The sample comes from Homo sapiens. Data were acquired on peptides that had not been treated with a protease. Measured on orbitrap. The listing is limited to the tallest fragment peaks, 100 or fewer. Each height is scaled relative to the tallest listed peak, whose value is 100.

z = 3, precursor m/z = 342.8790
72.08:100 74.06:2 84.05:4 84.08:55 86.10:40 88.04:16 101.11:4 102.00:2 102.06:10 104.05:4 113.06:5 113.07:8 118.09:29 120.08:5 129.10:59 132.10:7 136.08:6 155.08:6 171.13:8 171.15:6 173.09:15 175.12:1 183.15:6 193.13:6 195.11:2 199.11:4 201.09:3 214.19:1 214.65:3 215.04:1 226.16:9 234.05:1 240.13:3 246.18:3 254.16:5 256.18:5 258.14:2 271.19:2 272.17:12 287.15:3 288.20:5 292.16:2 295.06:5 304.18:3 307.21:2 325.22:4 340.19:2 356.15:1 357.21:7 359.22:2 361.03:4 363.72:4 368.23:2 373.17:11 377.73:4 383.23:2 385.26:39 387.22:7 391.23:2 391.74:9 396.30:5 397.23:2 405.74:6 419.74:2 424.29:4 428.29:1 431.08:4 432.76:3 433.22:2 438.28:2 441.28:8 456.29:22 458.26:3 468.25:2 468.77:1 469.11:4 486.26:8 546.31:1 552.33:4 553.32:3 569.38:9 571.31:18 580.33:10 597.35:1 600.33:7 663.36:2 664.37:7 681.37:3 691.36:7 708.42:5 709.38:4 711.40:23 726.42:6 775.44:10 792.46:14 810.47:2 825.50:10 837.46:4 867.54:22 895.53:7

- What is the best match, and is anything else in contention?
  {"KEDLPKVVV": "99%"}

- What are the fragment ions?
  118.09 (y1); 271.19 (y5²⁺); 258.14 (b2); 373.17 (b3); 486.26 (b4); 711.40 (b6); 810.47 (b7); 405.74 (b7²⁺); 240.13 (b2-H2O); 356.15 (b3-NH3); 468.25 (b4-H2O); 792.46 (b7-H2O); 397.23 (b7-NH3²⁺); 101.11 (a1); 325.22 (internal PKV); 424.29 (internal PKVV); 72.08 (Imm-V); 84.05 (Imm-E-H2O); 84.08 (Imm-K-NH3); 86.10 (Imm-L/I); 88.04 (Imm-D); 102.06 (Imm-E)

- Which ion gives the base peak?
  The ion at m/z 72.08 is Imm-V, corresponding to the immonium ion of valine.